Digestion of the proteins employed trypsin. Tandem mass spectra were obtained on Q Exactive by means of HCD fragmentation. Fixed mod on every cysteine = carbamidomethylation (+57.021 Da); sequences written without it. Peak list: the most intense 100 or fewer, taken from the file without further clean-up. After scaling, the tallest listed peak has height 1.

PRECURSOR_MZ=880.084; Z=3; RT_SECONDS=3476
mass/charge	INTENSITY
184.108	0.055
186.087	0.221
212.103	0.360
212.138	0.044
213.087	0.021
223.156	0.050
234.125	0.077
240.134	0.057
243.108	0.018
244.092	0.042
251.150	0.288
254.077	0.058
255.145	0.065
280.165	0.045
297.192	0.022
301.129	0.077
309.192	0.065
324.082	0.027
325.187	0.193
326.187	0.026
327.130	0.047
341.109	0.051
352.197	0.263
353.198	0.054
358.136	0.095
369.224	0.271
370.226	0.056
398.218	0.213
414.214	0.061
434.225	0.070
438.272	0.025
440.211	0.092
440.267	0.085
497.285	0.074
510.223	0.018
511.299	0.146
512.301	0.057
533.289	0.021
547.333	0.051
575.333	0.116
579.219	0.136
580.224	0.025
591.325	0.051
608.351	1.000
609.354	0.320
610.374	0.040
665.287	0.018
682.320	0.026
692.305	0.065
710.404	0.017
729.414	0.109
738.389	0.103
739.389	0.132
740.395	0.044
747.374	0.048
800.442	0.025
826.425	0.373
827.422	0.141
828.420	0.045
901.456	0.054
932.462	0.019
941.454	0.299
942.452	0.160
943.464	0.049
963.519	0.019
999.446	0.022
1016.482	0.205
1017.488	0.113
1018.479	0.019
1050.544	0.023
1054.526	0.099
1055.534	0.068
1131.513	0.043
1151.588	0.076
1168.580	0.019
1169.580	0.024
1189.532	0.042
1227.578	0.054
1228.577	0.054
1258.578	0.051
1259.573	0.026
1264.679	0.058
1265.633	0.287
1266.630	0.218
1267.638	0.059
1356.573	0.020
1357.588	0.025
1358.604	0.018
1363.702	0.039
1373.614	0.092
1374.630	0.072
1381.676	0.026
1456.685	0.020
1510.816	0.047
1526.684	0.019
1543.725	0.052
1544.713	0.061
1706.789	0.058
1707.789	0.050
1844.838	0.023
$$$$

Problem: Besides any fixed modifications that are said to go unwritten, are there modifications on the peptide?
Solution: The answer is no.

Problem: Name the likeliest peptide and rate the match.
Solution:
1. NAGDPNILHYYDPNIDSMPAAPPR (0.99)

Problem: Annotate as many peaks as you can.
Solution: PN-CO internal 184.108, b2 186.087, PN internal 212.103, DP internal 213.087, PAA internal 240.134, b3 243.108, AGD internal 244.092, y2-NH3 255.145, HY internal 301.129, PNI internal 325.187, PNI internal isotope 326.187, DPN internal 327.130, b4-NH3 341.109, y3-NH3 352.197, y3-NH3 isotope 353.198, b4 358.136, y3 369.224, y3 isotope 370.226, LHY internal 414.214, PNIL internal 438.272, DPNI internal 440.211, y4 440.267, y5 511.299, y5 isotope 512.301, PNILH internal 575.333, HYYD internal 579.219, HYYD internal isotope 580.224, y6-NH3 591.325, y6 608.351, y6 isotope 609.354, b7-NH3 665.287, b7 682.320, PNILHY internal 738.389, y7 739.389, y7 isotope 740.395, y8 826.425, y8 isotope 827.422, y8 2nd isotope 828.420, b9 932.462, y9 941.454, y9 isotope 942.452, y10 1054.526, y10 isotope 1055.534, y11 1168.580, y11 isotope 1169.580, b11 1258.578, b11 isotope 1259.573, y12 1265.633, y12 isotope 1266.630, y12 2nd isotope 1267.638, b12-NH3 1356.573, b12-NH3 isotope 1357.588, b12 1373.614, y14-NH3 1526.684, y14 1543.725, y15 1706.789, y15 isotope 1707.789
Likely also present: IHFVLTSYAPVVSAEK, charge 2, m/z 880.98; its peaks: b2 251.150, b3 398.218, y4 434.225, b4 497.285, b5 610.374, y7 729.414, y9 963.519, y10 1050.544, y11 1151.588, y12 1264.679, y14 1510.816